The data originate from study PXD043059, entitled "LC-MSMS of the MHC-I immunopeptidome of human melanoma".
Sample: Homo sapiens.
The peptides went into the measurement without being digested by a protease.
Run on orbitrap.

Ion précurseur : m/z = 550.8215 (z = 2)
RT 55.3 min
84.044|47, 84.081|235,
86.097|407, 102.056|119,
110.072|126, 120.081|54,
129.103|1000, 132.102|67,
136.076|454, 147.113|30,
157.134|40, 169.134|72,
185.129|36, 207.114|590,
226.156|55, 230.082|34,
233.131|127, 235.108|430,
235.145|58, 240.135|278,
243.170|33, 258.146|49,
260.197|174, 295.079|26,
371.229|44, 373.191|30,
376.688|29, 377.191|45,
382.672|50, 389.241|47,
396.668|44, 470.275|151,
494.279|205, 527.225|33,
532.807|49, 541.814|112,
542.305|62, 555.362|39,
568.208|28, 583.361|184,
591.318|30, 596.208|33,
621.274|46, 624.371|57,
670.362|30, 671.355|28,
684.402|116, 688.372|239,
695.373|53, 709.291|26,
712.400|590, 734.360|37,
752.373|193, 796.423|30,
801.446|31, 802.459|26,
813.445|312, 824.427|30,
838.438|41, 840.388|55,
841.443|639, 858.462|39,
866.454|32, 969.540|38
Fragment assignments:
  841.443 b7
  712.400 b6
  86.097 imm. L/I
  813.445 y7-H2O
  84.081 imm. K-NH3
  583.361 b5
  260.197 y2
  470.275 b4
  102.056 imm. E
  684.402 y6-H2O
  541.814 parent-H2O 2+
  132.102 y1
  542.305 parent-NH3 2+
  695.373 b6-NH3
  84.044 imm. E-H2O
  389.241 y3
  371.229 y3-H2O
  555.362 a5
  969.540 b8
  243.170 y2-NH3
  824.427 b7-NH3
Candidate: RLEALEEKI (prob. 45%); alternatively RLAELEEKL (prob. 45%)
More than one peptide fits the precursor and some of the fragments.